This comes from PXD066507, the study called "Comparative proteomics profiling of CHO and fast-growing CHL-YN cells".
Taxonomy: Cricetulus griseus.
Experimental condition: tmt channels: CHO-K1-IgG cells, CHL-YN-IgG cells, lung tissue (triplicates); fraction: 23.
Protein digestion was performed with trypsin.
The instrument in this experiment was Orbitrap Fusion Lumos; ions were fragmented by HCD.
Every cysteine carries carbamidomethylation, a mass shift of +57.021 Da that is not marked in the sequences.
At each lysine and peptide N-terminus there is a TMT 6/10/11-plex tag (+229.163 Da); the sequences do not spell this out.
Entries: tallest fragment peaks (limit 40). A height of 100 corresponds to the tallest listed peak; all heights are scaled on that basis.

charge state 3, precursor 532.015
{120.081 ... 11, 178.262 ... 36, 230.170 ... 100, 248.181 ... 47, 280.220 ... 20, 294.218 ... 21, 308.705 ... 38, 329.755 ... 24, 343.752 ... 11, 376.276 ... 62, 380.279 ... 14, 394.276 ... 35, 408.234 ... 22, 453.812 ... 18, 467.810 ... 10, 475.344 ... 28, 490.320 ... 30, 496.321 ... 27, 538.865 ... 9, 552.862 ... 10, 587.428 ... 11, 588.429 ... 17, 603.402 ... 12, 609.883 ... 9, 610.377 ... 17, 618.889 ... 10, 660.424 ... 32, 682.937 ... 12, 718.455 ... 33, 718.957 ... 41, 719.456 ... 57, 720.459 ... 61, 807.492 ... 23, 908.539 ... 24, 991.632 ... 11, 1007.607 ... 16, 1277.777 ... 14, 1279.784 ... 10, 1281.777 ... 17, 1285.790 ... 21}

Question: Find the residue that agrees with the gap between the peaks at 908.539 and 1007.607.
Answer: Observed 99.068, residue mass 99.068, matched to valine (V).

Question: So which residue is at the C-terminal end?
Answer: Lysine (K).

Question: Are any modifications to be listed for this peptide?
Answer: None.

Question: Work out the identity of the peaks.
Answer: [(376.276, "y1 +K"), (490.320, "y2 +N"), (603.402, "y3 +L"), (660.424, "y4 +G"), (807.492, "y5 +F"), (908.539, "y6 +T"), (1007.607, "y7 +V"), (587.428, "b1 +K"), (294.218, "b1++"), (343.752, "b2++ +V"), (394.276, "b3++ +T"), (467.810, "b4++ +F"), (991.632, "b5 +G"), (496.321, "b5++"), (552.862, "b6++ +L"), (609.883, "b7++ +N"), (120.081, "F immonium"), (230.170, "whole tag")]

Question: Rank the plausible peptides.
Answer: KVTFGLNK - 99%

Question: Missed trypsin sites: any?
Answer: 1, C-terminal to K1.